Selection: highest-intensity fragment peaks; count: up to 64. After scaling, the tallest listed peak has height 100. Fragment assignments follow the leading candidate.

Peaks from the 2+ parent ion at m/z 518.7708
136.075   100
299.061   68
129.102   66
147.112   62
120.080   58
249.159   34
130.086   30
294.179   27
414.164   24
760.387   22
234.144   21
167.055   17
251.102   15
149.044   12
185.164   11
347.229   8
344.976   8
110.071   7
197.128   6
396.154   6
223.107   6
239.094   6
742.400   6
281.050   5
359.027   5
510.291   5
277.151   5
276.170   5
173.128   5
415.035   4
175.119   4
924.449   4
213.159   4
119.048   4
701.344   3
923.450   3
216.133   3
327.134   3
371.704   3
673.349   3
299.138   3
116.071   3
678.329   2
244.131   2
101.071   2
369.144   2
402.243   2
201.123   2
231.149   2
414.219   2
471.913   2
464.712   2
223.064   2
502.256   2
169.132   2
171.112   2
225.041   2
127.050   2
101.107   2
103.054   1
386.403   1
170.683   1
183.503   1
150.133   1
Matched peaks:
147.112: y1
234.144: y2
347.229: y3
510.291: y4
673.349: y5
760.387: y6
923.450: y7
277.151: b2
129.102: y1-H2O
130.086: y1-NH3
216.133: y2-H2O
249.159: a2
173.128: int. LS-CO
201.123: int. LS
223.107: int. YS-CO
251.102: int. YS
299.138: int. YY-CO
327.134: int. YY
396.154: int. YSY-H2O
414.164: int. YSY
101.107: immonium K
136.075: immonium Y
924.449: y7 isotope
Top candidate: IYSYYLSK
Conf.: almost certain, 99%
PTMs: none | Formula: C51H73N9O14 | Intensity explained: 59% | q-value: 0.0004 | Stretches of unproven order: none

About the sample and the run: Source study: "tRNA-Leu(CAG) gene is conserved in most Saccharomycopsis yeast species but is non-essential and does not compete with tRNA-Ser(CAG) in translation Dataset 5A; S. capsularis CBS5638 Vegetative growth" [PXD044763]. Species sampled: Saccharomycopsis capsularis. The sample: strain: CBS5638; material: cells; time: 3 days (vegetative growth); medium: YPD agar. Peptides were produced with trypsin as the protease. MS used: Q Exactive. Fragment m/z values are singly charged equivalents where a charge could be assigned, and as recorded otherwise.